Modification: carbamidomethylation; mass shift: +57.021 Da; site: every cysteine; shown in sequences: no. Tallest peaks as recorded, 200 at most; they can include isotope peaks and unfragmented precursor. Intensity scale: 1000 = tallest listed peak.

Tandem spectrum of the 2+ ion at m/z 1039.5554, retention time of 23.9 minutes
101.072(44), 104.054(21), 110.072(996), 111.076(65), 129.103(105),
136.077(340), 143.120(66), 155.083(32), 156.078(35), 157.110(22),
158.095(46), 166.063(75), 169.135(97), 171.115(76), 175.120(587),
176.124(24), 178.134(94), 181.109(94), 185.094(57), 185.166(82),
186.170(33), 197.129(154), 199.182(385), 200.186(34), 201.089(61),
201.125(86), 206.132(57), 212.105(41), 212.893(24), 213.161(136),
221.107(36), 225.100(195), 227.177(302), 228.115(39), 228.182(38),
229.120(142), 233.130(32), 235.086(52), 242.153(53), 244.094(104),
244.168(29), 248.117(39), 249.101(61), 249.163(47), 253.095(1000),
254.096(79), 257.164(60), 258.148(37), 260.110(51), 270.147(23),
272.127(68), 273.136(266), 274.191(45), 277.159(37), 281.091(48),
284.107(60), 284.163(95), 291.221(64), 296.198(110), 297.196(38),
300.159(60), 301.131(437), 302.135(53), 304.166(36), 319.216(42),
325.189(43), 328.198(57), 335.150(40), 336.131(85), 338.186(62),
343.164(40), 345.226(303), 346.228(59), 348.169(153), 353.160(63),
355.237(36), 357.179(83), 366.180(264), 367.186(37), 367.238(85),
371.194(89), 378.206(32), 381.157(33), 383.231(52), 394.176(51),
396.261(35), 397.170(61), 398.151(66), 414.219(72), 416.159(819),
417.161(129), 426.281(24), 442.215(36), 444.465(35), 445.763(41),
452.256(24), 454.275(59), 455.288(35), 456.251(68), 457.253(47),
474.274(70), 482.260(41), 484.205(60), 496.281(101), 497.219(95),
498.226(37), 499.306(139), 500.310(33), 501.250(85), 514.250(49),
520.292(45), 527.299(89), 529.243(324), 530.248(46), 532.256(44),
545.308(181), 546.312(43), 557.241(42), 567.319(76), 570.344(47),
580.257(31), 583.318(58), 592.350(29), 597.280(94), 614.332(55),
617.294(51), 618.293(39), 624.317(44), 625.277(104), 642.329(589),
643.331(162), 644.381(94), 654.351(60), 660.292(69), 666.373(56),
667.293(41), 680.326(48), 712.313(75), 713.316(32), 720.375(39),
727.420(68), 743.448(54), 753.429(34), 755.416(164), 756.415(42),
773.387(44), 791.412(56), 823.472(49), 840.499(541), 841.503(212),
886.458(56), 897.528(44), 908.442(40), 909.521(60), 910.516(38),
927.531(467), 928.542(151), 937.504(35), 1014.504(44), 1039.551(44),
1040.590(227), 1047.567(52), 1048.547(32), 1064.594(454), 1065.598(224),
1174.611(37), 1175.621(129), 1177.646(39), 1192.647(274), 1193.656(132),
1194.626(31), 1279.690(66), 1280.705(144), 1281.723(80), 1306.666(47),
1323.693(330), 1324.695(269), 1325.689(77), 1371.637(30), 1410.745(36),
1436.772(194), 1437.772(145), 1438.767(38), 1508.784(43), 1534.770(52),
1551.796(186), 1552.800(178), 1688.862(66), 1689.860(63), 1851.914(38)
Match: LLYHDIMQHSPVVAEAVR
Conf.: confident
Chemical formula: C93H148N26O26S
Error: +8.8 ppm
Share of listed intensity explained: 76%
Precursor neutral mass: 2077.096 Da
Order taken from the database: none
Matched peaks: imm Q = 101.07, imm M = 104.05, imm H = 110.07, imm H isotope = 111.08, imm Y = 136.08, VA-28 internal = 143.12, y1-18 = 157.11, y1-17 = 158.10, PV-28 internal = 169.14, VA internal = 171.12, y1 = 175.12, y1 isotope = 176.12, SP internal = 185.09, PV internal = 197.13, a2 = 199.18, a2 isotope = 200.19, AE internal = 201.09, DI-28 internal = 201.13, HS internal = 225.10, b2 = 227.18, b2 isotope = 228.18, DI internal = 229.12, LY-28 internal = 249.16, HD internal = 253.10, HD internal isotope = 254.10, y2-17 = 257.16, MQ internal = 260.11, AEA internal = 272.13, YH-28 internal = 273.14, y2 = 274.19, LY internal = 277.16, SPV internal = 284.16, PVV internal = 296.20, VAE internal = 300.16, YH internal = 301.13, YH internal isotope = 302.14, y3-17 = 328.20, QHS-18 internal = 335.15, y3 = 345.23, y3 isotope = 346.23, QHS internal = 353.16, HDI internal = 366.18, HDI internal isotope = 367.19, PVVA internal = 367.24, VAEA internal = 371.19, SPVV internal = 383.23, MQH internal = 397.17, LYH internal = 414.22, YHD internal = 416.16, YHD internal isotope = 417.16, y4 = 474.27, PVVAE internal = 496.28, HDIM internal = 497.22, HDIM internal isotope = 498.23, a4 = 499.31, a4 isotope = 500.31, b4 = 527.30, LYHD internal = 529.24, LYHD internal isotope = 530.25, y5 = 545.31, y5 isotope = 546.31, PVVAEA internal = 567.32, a5 = 614.33, b5-18 = 624.32, b5 = 642.33, b5 isotope = 643.33, y6 = 644.38, a6 = 727.42, y7 = 743.45, b6 = 755.42, b6 isotope = 756.42, y8-17 = 823.47, y8 = 840.50, y8 isotope = 841.50, b7 = 886.46, y9-18 = 909.52, y9 = 927.53, y9 isotope = 928.54, b8 = 1014.50, parent^2+ = 1039.55, y10-17 = 1047.57, y10 = 1064.59, y10 isotope = 1065.60, y11-17 = 1175.62, y11 = 1192.65, y11 isotope = 1193.66, y12-17 = 1306.67, y12 = 1323.69, y12 isotope = 1324.70, y12 2nd isotope = 1325.69, y13 = 1436.77, y13 isotope = 1437.77, y13 2nd isotope = 1438.77, y14-17 = 1534.77, y14 = 1551.80, y14 isotope = 1552.80, y15 = 1688.86, y15 isotope = 1689.86, y16 = 1851.91

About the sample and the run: The study's record names Rattus norvegicus and Clonorchis sinensis. The sample: time: adult stage. Proteins were proteolysed with trypsin. Tandem mass spectra were obtained on LTQ Orbitrap Elite.